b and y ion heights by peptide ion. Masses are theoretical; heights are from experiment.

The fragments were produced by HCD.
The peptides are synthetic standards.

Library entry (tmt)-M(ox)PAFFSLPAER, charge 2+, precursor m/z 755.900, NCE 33
(175.1190) 72 (y(1))
(304.1616) 3 (y(2))
(375.1987) 1 (y(3))
(377.2056) 84 (b(1))
(472.2514) 30 (y(4))
(545.2955) 3 (b(3))
(567.8007) 5 (y(10)++)
(585.3355) 8 (y(5))
(672.3675) 13 (y(6))
(692.3639) 7 (b(4))
(819.4359) 18 (y(7))
(839.4323) 3 (b(5))
(926.4644) 8 (b(6))
(966.5043) 15 (y(8))
(1037.5415) 6 (y(9))
(1039.5485) 11 (b(7))
(1134.5942) 100 (y(10))
(1336.6809) 3 (b(10))

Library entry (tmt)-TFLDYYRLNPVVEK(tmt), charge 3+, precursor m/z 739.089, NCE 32
(331.2179) 11 (b(1))
(376.2757) 20 (y(1))
(400.7576) 8 (y(5)++)
(478.2863) 4 (b(2))
(505.3183) 13 (y(2))
(591.3704) 7 (b(3))
(592.3716) 4 (y(8)++)
(594.8162) 12 (b(7)++)
(673.9033) 3 (y(9)++)
(703.4551) 10 (y(4))
(706.3973) 75 (b(4))
(708.3797) 16 (b(9)++)
(755.4350) 100 (y(10)++)
(756.9061) 3 (b(10)++)
(800.5079) 30 (y(5))
(806.4402) 9 (b(11)++)
(812.9484) 8 (y(11)++)
(855.9745) 4 (b(12)++)
(869.4905) 19 (y(12)++)
(914.5508) 6 (y(6))
(920.4958) 13 (b(13)++)
(943.0247) 21 (y(13)++)
(1027.6349) 5 (y(7))

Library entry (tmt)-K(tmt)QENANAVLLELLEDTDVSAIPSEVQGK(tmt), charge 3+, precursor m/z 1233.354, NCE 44
(358.2470) 2 (b(2)++)
(376.2757) 12 (y(1))
(422.7683) 4 (b(3)++)
(433.2972) 22 (y(2))
(479.7897) 9 (b(4)++)
(515.3083) 10 (b(5)++)
(561.3558) 18 (y(3))
(572.3298) 76 (b(6)++)
(587.4281) 9 (b(1))
(607.8483) 100 (b(7)++)
(657.3825) 85 (b(8)++)
(660.4242) 10 (y(4))
(713.9246) 48 (b(9)++)
(715.4867) 4 (b(2))
(770.4666) 13 (b(10)++)
(789.4668) 5 (y(5))
(834.9879) 15 (b(11)++)
(844.5293) 5 (b(3))
(876.4988) 5 (y(6))
(891.5299) 2 (b(12)++)
(958.5722) 8 (b(4))
(973.5516) 48 (y(7))
(1029.6094) 5 (b(5))
(1086.6356) 4 (y(8))
(1143.6522) 16 (b(6))
(1157.6727) 2 (y(9))
(1214.6893) 16 (b(7))
(1244.7048) 3 (y(10))
(1313.7578) 12 (b(8))
(1426.8418) 6 (b(9))
(1539.9259) 2 (b(10))
(1668.9685) 2 (b(11))

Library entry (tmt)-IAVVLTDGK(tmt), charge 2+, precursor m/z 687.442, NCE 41
(343.2543) 60 (b(1))
(376.2757) 11 (y(1))
(414.2914) 95 (b(2))
(433.2972) 100 (y(2))
(513.3598) 78 (b(3))
(548.3242) 17 (y(3))
(612.4282) 47 (b(4))
(649.3718) 26 (y(4))
(725.5123) 15 (b(5))
(762.4559) 27 (y(5))
(826.5599) 4 (b(6))
(861.5243) 18 (y(6))
(941.5869) 9 (b(7))
(960.5927) 8 (y(7))
(1031.6299) 14 (y(8))

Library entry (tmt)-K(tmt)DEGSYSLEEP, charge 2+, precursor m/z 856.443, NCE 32
(116.0706) 11 (y(1))
(245.1132) 1 (y(2))
(488.2792) 5 (b(5)++)
(569.8109) 13 (b(6)++)
(587.4281) 2 (b(1))
(613.3269) 46 (b(7)++)
(669.8689) 31 (b(8)++)
(702.4550) 6 (b(2))
(734.3902) 91 (b(9)++)
(798.9115) 100 (b(10)++)
(831.4976) 2 (b(3))
(888.5191) 1 (b(4))
(975.5511) 3 (b(5))
(1138.6145) 4 (b(6))
(1225.6465) 5 (b(7))
(1338.7306) 3 (b(8))
(1467.7732) 5 (b(9))
(1596.8158) 1 (b(10))

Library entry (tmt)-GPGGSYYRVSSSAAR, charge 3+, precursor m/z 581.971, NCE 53
(175.1190) 100 (y(1))
(246.1561) 7 (y(2))
(287.1917) 37 (b(1))
(317.1932) 6 (y(3))
(384.2444) 2 (b(2))
(404.2252) 8 (y(4))
(441.2659) 16 (b(3))
(491.2572) 10 (y(5))
(498.2874) 32 (b(4))
(534.2772) 5 (b(8)++)
(578.2892) 23 (y(6))
(585.3194) 44 (b(5))
(652.3231) 2 (y(12)++)
(677.3577) 17 (y(7))
(748.3827) 15 (b(6))
(911.4460) 3 (b(7))

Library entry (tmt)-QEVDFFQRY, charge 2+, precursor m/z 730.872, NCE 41
(182.0812) 6 (y(1))
(338.1823) 6 (y(2))
(358.2288) 18 (b(1))
(466.2408) 4 (y(3))
(487.2714) 33 (b(2))
(586.3398) 12 (b(3))
(613.3093) 4 (y(4))
(640.3353) 1 (b(8)++)
(701.3668) 100 (b(4))
(760.3777) 46 (y(5))
(848.4351) 32 (b(5))
(875.4046) 4 (y(6))
(974.4730) 7 (y(7))
(995.5035) 7 (b(6))
(1103.5156) 5 (y(8))

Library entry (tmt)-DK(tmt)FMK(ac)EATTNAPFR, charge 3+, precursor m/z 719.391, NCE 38
(175.1190) 63 (y(1))
(210.1237) 2 (y(3)++)
(322.1874) 4 (y(2))
(345.1971) 52 (b(1))
(351.7312) 27 (b(2)++)
(353.1876) 2 (y(6)++)
(419.2401) 33 (y(3))
(425.2654) 45 (b(3)++)
(490.2773) 34 (y(4))
(490.7856) 51 (b(4)++)
(575.8384) 75 (b(5)++)
(604.3202) 22 (y(5))
(640.3597) 100 (b(6)++)
(675.8782) 62 (b(7)++)
(702.4550) 6 (b(2))
(705.3679) 40 (y(6))
(726.4020) 30 (b(8)++)
(776.9259) 9 (b(9)++)
(806.4155) 39 (y(7))
(833.9474) 30 (b(10)++)
(849.5234) 7 (b(3))
(869.4659) 19 (b(11)++)
(877.4526) 48 (y(8))
(906.4874) 29 (y(13)++)
(980.5640) 9 (b(4))
(991.5265) 16 (b(13)++)
(1006.4952) 37 (y(9))
(1150.6694) 4 (b(5))
(1176.6007) 22 (y(10))
(1279.7120) 6 (b(6))
(1307.6412) 13 (y(11))
(1350.7491) 2 (b(7))
(1454.7097) 8 (y(12))

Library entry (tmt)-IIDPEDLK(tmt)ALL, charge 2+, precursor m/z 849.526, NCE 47
(343.2543) 100 (b(1))
(456.3383) 22 (b(2))
(571.3653) 66 (b(3))
(673.4810) 8 (y(4))
(691.9184) 2 (b(8)++)
(786.5651) 6 (y(5))
(797.4606) 2 (b(5))
(901.5920) 2 (y(6))
(912.4876) 12 (b(6))
(1025.5717) 2 (b(7))
(1127.6874) 4 (y(8))

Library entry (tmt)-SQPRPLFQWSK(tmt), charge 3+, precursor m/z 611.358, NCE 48
(317.2022) 43 (b(1))
(349.7110) 5 (b(4)++)
(376.2757) 33 (y(1))
(389.2265) 2 (y(4)++)
(398.2374) 5 (b(5)++)
(445.2608) 100 (b(2))
(454.7794) 2 (b(6)++)
(463.3078) 52 (y(2))
(542.3136) 7 (b(3))
(592.3429) 9 (b(8)++)
(649.3871) 27 (y(3))
(694.4060) 5 (y(9)++)
(698.4147) 3 (b(4))
(777.4457) 9 (y(4))
(924.5141) 7 (y(5))
(1037.5981) 3 (y(6))
(1055.6199) 3 (b(7))
(1134.6509) 4 (y(7))
(1183.6785) 3 (b(8))